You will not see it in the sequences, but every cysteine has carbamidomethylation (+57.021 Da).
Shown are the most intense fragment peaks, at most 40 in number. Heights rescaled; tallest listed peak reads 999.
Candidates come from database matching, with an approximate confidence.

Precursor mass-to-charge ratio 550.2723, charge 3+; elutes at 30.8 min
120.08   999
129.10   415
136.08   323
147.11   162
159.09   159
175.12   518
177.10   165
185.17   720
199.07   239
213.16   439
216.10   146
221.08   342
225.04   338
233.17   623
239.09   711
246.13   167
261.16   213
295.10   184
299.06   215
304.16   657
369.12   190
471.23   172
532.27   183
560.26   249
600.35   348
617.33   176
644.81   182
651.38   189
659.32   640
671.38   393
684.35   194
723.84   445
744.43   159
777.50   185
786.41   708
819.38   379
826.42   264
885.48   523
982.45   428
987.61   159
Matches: {"FITPAHYSDVVDER": "99%"}
Chemical formula: C74H109N19O24
Precursor error: +3.5 ppm
Share of listed intensity explained: 33%
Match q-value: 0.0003
From protein: Putative RNA polymerase II subunit B1 CTD phosphatase RPAP2 (RPAP2, Q8IXW5)
Measured neutral mass: 1647.795 Da
Fragment annotation: {"120.08": "imm F", "304.16": "y2", "233.17": "a2", "175.12": "y1", "982.45": "y8", "819.38": "y7", "136.08": "imm Y", "560.26": "y9++", "261.16": "b2", "617.33": "y5"}

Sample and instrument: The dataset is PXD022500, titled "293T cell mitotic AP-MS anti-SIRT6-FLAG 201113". Sample origin: Homo sapiens. Sample details: strain: HEK293T; material: cells; treatment: paclitaxel (mitotic arrest); time: mitosis; medium: DMEM with 10% fetal bovine serum; extract: anti-FLAG immunoprecipitation, in-gel digest. Enzymatic digestion was performed using trypsin. MS instrument: Q Exactive HF | fragmentation: HCD.